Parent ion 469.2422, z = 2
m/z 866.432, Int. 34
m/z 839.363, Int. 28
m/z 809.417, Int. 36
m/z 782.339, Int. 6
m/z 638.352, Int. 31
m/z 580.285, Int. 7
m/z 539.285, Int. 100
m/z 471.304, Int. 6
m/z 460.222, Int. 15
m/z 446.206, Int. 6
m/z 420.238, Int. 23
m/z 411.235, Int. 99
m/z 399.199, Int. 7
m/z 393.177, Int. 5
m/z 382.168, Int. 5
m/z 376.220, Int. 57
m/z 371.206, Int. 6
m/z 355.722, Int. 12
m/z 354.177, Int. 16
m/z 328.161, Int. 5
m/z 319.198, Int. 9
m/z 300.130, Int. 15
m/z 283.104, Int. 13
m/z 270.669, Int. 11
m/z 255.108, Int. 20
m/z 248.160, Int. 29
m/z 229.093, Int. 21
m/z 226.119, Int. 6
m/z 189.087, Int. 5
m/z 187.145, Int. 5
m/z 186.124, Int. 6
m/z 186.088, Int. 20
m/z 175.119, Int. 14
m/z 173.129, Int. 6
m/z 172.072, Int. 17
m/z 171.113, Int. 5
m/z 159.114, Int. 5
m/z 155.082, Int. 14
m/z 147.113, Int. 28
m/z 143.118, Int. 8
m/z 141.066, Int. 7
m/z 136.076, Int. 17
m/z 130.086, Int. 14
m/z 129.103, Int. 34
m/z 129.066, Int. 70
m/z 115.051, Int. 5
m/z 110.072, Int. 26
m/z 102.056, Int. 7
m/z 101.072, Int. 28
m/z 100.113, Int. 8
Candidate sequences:
- AGGNVYGATK 99%
Modified residues: none | Chemical formula: C40H64N12O14 | Calculated mass: 936.4665 Da | Precursor error: +3.6 ppm | Intensity explained: 62% | Cleavages seen: 9 of 9 | Peptide ends: one end was not made by the enzyme | Stretches of unproven order: none
Matched peaks:
147.11: y1
248.16: y2
319.20: y3
376.22: y4
539.29: y5
638.35: y6
809.42: y8
866.43: y9
129.07: b2
186.09: b3
300.13: b4
399.20: b5
129.10: y1-H2O
130.09: y1-NH3
283.10: b4-NH3
101.07: a2
371.21: a5
115.05: int(GG)
172.07: int(GN)
229.09: int(GGN)
328.16: int(GGNV)
393.18: int(YGAT)
136.08: imm Y

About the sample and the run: Proteins were proteolysed with trypsin. Recorded on Q Exactive.